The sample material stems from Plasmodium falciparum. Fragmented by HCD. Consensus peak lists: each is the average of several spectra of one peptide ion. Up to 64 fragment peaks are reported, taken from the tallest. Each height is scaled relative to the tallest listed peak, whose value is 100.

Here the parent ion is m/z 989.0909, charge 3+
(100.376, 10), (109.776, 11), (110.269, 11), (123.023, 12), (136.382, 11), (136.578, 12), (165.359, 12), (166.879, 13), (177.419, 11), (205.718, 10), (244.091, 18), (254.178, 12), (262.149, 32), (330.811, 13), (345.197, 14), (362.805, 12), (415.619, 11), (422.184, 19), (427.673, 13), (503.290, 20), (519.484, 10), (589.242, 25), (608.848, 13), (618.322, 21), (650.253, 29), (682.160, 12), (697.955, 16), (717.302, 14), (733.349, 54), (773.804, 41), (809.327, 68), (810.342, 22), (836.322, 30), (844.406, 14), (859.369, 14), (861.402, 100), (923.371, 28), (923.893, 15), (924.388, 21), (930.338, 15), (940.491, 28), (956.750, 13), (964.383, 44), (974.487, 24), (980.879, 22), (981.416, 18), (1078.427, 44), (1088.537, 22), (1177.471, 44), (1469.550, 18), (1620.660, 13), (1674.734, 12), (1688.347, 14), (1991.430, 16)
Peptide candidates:
1. [iTRAQ4plex]-DNM[Oxidation]EGEQNVNGGDNNENIQDDQLSR 0.99
Formula: C111[13C]3H181N38[15N]O52S
Explained intensity: 42%
Bonds covered: 13 of 24
Order taken from the database: D1-E4, G5-E6, G11-E16, Q22-L23, S24-R25
Peak identities: 262.149 (y2), 503.290 (y4), 618.322 (y5), 733.349 (y6), 861.402 (y7), 974.487 (y8), 1088.537 (y9), 1674.734 (y15), 650.253 (b4), 836.322 (b6), 964.383 (b7), 1078.427 (b8), 1177.471 (b9), 244.091 (internal NE)